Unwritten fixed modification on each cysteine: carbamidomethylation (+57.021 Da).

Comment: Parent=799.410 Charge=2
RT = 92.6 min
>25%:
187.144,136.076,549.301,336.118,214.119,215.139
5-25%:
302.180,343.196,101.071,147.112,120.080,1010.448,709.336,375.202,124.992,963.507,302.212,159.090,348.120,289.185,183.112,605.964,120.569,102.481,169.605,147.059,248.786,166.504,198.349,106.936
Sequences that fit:
1) YGDVTVELFDVAAAK (prob. 0.90)
Molecular formula: C73H112N16O24; Monoisotopic mass: 1596.8035 Da; Intensity explained: 35%; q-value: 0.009; Organism: Phaeodactylum tricornutum
Ions assigned:
m/z 120.080: Imm-F
m/z 136.076: Imm-Y
m/z 147.112: y1
m/z 214.119: internal AAA
m/z 289.185: y3
m/z 336.118: b3
m/z 343.196: y4-17
m/z 963.507: y9

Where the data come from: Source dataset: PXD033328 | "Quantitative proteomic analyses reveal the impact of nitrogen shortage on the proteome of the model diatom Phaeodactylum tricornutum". Sample organism: Phaeodactylum tricornutum. Sample conditions: strain: Pt1 CCMP2561; material: cells; time: 7 days. Enzymatic digestion was performed using trypsin. Mass spectrometer: Q Exactive HF. Fragmentation method: HCD.